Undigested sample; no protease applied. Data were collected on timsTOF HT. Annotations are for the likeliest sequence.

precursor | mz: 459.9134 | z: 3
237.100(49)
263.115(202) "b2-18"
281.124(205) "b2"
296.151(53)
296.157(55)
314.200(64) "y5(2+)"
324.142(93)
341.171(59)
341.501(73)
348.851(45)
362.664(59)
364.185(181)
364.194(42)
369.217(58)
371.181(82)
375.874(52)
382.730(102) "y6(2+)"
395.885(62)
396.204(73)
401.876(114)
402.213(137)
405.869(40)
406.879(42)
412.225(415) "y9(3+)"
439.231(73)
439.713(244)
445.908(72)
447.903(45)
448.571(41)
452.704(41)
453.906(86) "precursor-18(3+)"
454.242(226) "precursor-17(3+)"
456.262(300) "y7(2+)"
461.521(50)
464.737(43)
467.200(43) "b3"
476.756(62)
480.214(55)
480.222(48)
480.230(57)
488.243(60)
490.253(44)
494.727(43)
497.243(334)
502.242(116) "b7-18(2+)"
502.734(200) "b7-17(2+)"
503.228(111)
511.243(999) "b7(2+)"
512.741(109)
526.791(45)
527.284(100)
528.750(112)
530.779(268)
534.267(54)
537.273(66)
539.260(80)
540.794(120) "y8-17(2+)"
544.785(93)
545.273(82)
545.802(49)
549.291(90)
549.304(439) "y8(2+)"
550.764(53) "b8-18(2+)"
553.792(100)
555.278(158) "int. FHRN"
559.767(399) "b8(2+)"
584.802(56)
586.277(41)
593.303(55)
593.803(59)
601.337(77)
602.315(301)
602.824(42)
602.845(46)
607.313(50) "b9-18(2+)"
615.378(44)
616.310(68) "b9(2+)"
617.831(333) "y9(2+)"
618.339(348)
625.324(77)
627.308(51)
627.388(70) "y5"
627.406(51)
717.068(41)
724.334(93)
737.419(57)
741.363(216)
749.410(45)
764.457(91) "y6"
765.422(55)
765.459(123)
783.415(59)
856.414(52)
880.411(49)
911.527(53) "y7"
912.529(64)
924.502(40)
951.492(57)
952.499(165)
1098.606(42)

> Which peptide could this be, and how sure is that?
1. [+42.0106]-THWFHRNPLK 0.99